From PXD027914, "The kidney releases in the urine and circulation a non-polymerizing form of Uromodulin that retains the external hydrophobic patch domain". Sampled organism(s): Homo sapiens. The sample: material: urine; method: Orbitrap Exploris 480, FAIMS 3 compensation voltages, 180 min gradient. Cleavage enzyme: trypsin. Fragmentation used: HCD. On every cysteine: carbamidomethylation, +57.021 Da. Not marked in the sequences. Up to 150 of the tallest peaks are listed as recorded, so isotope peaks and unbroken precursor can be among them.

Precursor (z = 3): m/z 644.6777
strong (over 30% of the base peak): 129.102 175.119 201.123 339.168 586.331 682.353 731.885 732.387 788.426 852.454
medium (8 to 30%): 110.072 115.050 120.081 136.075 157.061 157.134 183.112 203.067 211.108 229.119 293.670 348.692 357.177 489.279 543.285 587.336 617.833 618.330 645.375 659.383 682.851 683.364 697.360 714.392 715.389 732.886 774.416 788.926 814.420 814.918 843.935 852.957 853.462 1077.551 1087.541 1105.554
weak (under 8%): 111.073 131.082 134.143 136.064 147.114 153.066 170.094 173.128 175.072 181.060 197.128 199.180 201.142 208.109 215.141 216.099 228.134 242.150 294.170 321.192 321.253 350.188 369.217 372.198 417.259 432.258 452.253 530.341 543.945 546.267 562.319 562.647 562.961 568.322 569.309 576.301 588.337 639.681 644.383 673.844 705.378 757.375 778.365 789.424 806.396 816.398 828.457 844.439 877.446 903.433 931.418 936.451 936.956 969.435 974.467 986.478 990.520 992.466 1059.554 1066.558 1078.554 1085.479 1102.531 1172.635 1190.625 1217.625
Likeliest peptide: EVQLVETGGGLIQPGGSLR plus a sodium ion in place of a proton (+21.982 Da), site not determined
Confidence in the match: high
Precursor neutral mass: 1931.011 Da
Annotation: y6 at 586.331 | y15++ at 731.885 | y15++ isotope at 732.387 | y1 at 175.119 | y17++ at 852.454 | y16++ at 788.426 | a2 at 201.123 | b3-H2O at 339.168 | y14++ at 682.353 | y14++ isotope at 682.851 | y16++ isotope at 788.926 | y17++ isotope at 852.957 | y7 at 714.392 | y6 isotope at 587.336 | y5 at 489.279 | y6++ at 293.670 | b3 at 357.177 | b11 at 1105.554 | y17++ 2nd isotope at 853.462 | y15++ 2nd isotope at 732.886 | y7-NH3 at 697.360 | y7-H2O++ at 348.692 | b2 at 229.119 | y7 isotope at 715.389 | a11 at 1077.551 | b2-H2O at 211.108 | b11-H2O at 1087.541 | internal GG at 115.050 | y17-NH3++ at 843.935 | y16++ 2nd isotope at 789.424 | b10 at 992.466 | y6-NH3 at 569.309 | a11 isotope at 1078.554 | y14-NH3++ at 673.844 | y6 2nd isotope at 588.337 | b10-H2O at 974.467 | y17-NH3++ isotope at 844.439 | internal TGG at 216.099 | internal QL at 242.150 | internal VQ at 228.134 | y4 at 432.258 | y6++ isotope at 294.170 | b4-H2O at 452.253 | y6-H2O at 568.322